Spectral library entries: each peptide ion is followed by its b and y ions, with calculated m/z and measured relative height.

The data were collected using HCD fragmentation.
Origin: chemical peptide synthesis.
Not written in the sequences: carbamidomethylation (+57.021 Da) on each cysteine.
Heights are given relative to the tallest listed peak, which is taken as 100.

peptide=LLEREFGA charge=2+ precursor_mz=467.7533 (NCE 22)
147.076	15	y2
227.175	30	b2
294.145	4	y3
356.218	2	b3
394.719	3	b6^2
411.211	6	y7^2
423.229	8	b7^2
512.319	1	b4
579.289	8	y5
641.362	6	b5
708.331	100	y6
788.430	22	b6
821.415	29	y7
845.452	9	b7

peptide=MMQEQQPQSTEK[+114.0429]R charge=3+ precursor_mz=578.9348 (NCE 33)
175.119	9	y1
263.088	16	b2
367.693	3	y5^2
391.147	19	b3
417.257	16	y2
480.249	57	y7^2
520.189	14	b4
546.299	17	y3
647.347	31	y4
648.248	15	b5
734.379	100	y5
736.858	3	y11^2
776.307	15	b6
862.438	18	y6
959.490	91	y7
1087.549	6	y8
1215.608	3	y9

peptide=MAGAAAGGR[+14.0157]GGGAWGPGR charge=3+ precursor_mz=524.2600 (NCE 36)
175.119	7	y1
203.085	16	b2
260.106	17	b3
329.193	2	y3
331.143	3	b4
386.215	3	y4
492.760	1	y10^2
521.271	2	y11^2
549.781	20	y12^2
572.294	2	y5
585.300	37	y13^2
620.818	49	y14^2
656.337	14	y15^2
684.848	100	y16^2
720.366	68	y17^2
757.377	1	b9
814.399	7	b10

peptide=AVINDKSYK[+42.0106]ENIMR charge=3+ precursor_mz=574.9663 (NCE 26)
171.113	14	b2
175.119	2	y1
284.197	4	b3
306.159	3	y2
419.243	1	y3
533.286	5	y4
605.816	7	y9^2
662.329	9	y5
663.330	9	y10^2
720.351	46	y11^2
776.893	100	y12^2
826.427	3	y13^2
832.435	4	y6
891.457	3	b8
995.498	4	y7
1082.530	8	y8

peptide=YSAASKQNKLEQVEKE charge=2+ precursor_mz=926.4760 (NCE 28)
148.060	3	y1
251.103	6	b2
276.155	44	y2
322.140	12	b3
393.177	8	b4
405.198	27	y3
480.209	6	b5
504.266	16	y4
608.304	7	b6
632.325	20	y5
674.846	9	b12^2
686.875	5	y11^2
724.381	16	b13^2
730.391	19	y12^2
736.362	10	b7
761.368	15	y6
765.910	18	y13^2
788.902	39	b14^2
801.428	29	y14^2
844.944	20	y15^2
850.405	10	b8
852.949	100	b15^2
874.452	14	y7
978.500	14	b9
1002.547	5	y8
1091.584	13	b10
1116.589	15	y9
1220.627	16	b11
1244.648	17	y10
1348.686	15	b12
1372.743	8	y11
1447.754	23	b13
1459.775	11	y12
1576.797	18	b14

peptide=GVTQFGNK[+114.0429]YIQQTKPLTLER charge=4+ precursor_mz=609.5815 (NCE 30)
157.097	35	b2
175.119	9	y1
258.145	9	b3
304.162	4	y2
364.719	11	y6^2
386.203	3	b4
417.246	3	y3
428.766	5	y7^2
479.290	3	y8^2
518.293	11	y4
533.272	5	b5
543.319	9	y9^2
577.997	10	y13^3
607.349	33	y10^2
616.011	8	y14^3
631.377	5	y5
635.018	12	y15^3
663.891	55	y11^2
684.041	59	y16^3
726.727	5	y17^3
728.430	100	y6
745.422	64	y12^2
754.402	8	b19^3
760.410	39	y18^3
856.525	13	y7
866.491	13	y13^2
923.513	10	y14^2
946.474	4	b8
952.023	29	y15^2
957.573	17	y8
1025.558	49	y16^2
1085.631	10	y9
1213.690	7	y10